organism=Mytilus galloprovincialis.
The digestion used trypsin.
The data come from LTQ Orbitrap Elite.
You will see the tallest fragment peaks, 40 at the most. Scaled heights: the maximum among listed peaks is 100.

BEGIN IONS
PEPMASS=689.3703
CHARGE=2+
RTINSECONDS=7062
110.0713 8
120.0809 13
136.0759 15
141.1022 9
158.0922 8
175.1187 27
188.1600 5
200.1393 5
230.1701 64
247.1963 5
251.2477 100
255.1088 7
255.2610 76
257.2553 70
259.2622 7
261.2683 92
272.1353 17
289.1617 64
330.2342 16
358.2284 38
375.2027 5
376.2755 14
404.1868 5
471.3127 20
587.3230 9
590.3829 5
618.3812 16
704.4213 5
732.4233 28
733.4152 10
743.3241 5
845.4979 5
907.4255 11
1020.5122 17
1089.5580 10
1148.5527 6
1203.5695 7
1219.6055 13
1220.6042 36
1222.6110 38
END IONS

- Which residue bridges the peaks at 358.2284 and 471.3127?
  The step is 113.0843; leucine or isoleucine (L/I) has residue mass 113.0841 and matches it.

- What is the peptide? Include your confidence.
  (+229.16)-QLFNIEDNR, probability 99%

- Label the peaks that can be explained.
  175.1187: y1
289.1617: y2
404.1868: y3
907.4255: y7
1020.5122: y8
358.2284: b1
471.3127: b2
618.3812: b3
732.4233: b4
158.0922: y1-NH3
272.1353: y2-NH3
743.3241: y6-NH3
330.2342: a1
590.3829: a3
375.2027: int LFN
120.0809: Imm-F
230.1701: intact tag

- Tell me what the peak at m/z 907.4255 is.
  m/z 907.4255 is identified as y7, representing the last 7 residues (FNIEDNR), charge 1+.

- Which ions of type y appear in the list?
  y1, y2, y3, y7 and y8.